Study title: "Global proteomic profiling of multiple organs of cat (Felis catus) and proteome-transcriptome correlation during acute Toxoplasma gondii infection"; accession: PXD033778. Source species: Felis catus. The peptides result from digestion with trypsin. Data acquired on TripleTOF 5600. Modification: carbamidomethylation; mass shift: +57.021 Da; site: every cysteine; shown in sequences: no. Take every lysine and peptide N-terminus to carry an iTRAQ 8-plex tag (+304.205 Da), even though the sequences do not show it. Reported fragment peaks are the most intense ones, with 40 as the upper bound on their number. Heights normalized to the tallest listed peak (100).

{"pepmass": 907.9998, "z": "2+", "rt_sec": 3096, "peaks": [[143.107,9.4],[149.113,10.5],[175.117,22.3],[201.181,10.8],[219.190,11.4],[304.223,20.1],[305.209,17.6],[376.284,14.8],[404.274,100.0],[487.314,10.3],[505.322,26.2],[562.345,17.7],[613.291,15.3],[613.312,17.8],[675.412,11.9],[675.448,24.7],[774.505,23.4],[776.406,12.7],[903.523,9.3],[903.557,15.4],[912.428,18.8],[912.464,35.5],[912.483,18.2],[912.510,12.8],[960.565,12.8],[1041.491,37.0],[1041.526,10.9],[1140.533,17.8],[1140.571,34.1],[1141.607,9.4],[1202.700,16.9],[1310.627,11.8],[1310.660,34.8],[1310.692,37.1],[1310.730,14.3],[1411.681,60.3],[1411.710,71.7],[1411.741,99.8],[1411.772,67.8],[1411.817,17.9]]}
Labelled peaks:
mz,ion
175.117,y1 +R
613.312,y4 +YQF
912.464,y7 +GLE
1041.491,y8 +E
1140.571,y9 +V
1310.660,y11 +GL
1411.710,y12 +T
404.274,b1 +V
505.322,b2 +T
562.345,b3 +G
774.505,b5 +LV
903.557,b6 +E
960.565,b7 +G
1202.700,b9 +LE
487.314,b2-H2O
376.284,a1
305.209,tag ion
Possible peptides:
1. VTGLVEGLEYQFR (prob. 99%)
Modifications: only the fixed ones
Molecular formula: C76[13C]7H131N20[15N]O24
Precursor error: -1.7 ppm
Matched intensity: 49%
Bond coverage: 9 of 12
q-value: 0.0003
From protein: Titin (TTN, A0ABI8A553)
Position in protein: 31045-31057
Organism: Felis catus
Neutral mass: 1813.985 Da